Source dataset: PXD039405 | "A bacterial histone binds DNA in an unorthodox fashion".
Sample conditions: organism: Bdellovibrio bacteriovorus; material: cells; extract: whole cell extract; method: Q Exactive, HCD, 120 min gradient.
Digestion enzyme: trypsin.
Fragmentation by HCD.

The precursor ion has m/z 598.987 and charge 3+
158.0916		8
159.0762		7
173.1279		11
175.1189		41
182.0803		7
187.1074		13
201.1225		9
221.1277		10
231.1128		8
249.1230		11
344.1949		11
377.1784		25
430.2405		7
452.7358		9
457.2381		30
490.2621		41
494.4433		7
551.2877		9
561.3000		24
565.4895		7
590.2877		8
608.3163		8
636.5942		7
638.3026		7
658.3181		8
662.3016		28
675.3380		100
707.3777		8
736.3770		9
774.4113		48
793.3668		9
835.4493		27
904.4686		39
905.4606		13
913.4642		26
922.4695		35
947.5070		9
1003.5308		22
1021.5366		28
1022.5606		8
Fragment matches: {"175.1189": "y1 +R", "377.1784": "y3 +SD", "490.2621": "y4 +L", "561.3000": "y5 +A", "675.3380": "y6 +N", "774.4113": "y7 +V", "187.1074": "b2 +VS", "551.2877": "b6", "608.3163": "b7 +G", "707.3777": "b8 +V", "835.4493": "b10 +GA", "922.4695": "b11 +S", "1021.5366": "b12 +V", "158.0916": "y1-NH3", "658.3181": "y6-NH3", "904.4686": "b11-H2O", "452.7358": "b11-H2O²⁺", "1003.5308": "b12-H2O", "159.0762": "AS internal", "173.1279": "LS-CO internal", "201.1225": "LS internal"}
Best hit: VSGGLHGVGASVVNALSDR [very high]
Modified residues: none
Elemental formula: C75H127N25O26
Calculated mass: 1793.9384 Da
Share of listed intensity explained: 70%
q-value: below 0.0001
From protein: DNA gyrase subunit B (gyrB, Q6MRR8)
Taxon: Bdellovibrio bacteriovorus
Residues the ladder does not order: V1-S2, G3-H6, G9-A10, S17-D18